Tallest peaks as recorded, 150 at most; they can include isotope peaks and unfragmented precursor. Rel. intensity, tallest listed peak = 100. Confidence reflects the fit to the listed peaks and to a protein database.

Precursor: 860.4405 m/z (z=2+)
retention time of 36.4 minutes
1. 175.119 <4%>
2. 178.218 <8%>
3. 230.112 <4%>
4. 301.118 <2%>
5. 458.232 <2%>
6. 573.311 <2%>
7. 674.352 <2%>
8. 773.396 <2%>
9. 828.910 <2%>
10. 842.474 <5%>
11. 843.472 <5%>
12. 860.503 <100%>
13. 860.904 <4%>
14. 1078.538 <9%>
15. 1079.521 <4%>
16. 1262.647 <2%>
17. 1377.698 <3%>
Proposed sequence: TQLDALSSMVAEGNKR 0.90
Chemical formula: C70H122N22O26S
Monoisotopic mass: 1718.8621 Da
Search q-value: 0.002
Precursor neutral mass: 1718.866 Da
Fragment matches:
m/z 175.119: y1
m/z 230.112: b2
m/z 458.232: b4
m/z 674.352: y6
m/z 773.396: b15(2+)
m/z 1078.538: y10
m/z 1262.647: y12
m/z 1377.698: y13

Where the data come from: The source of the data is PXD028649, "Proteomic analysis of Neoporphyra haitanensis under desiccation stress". Sample origin: Pyropia haitanensis. Conditions of this sample: material: thalli; treatment: hydrated (control). Enzyme used for proteolysis: trypsin. The measurements used Orbitrap Fusion Lumos as the mass spectrometer and HCD for fragmentation.